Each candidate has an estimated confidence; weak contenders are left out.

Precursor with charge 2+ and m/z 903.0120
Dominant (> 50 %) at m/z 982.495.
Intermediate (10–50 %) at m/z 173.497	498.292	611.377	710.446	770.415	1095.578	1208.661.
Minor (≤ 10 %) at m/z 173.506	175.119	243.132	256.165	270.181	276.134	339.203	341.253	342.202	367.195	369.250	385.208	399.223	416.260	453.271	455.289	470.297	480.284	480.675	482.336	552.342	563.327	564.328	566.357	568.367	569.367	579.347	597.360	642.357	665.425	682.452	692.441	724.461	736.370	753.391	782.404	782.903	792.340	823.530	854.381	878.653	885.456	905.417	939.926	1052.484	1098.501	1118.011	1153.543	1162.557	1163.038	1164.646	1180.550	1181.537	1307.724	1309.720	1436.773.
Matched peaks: 175.119 y(1) +R, 416.260 y(4) +AVA, 642.357 y(6) +PE, 770.415 y(7) +Q, 982.495 y(9) +PD, 1095.578 y(10) +L, 1208.661 y(11) +L, 1307.724 y(12) +V, 1436.773 y(13) +E, 256.165 b(3) +VGV, 369.250 b(4) +L, 498.292 b(5) +E, 597.360 b(6) +V, 710.446 b(7) +L, 823.530 b(8) +L, 753.391 y(7)-NH3, 480.284 b(5)-H2O, 579.347 b(6)-H2O, 341.253 a(4), 470.297 a(5), 569.367 a(6), 682.452 a(7), 243.132 int(LE), 270.181 int(GVL), 342.202 int(VLE), 399.223 int(GVLE), 455.289 int(LEVL)
Candidate peptides:
* VGVLEVLLPDQPEAVAR [99%]
Modified residues: none
Molecular formula: C81H137N21O25
Theoretical neutral mass: 1804.0094 Da
Cleavages seen: 10 of 16
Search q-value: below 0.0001
Measured neutral mass: 1804.009 Da
Order not fixed by the main ion series: V1-V3, P9-D10, P12-E13, A14-A16

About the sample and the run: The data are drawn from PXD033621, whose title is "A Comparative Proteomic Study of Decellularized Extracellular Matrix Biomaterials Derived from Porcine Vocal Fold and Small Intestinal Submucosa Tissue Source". Organism: Sus scrofa. Conditions of this sample: material: vocal fold; treatment: native (not decellularized). The sample was digested using trypsin. Tandem mass spectra were obtained on Orbitrap Fusion.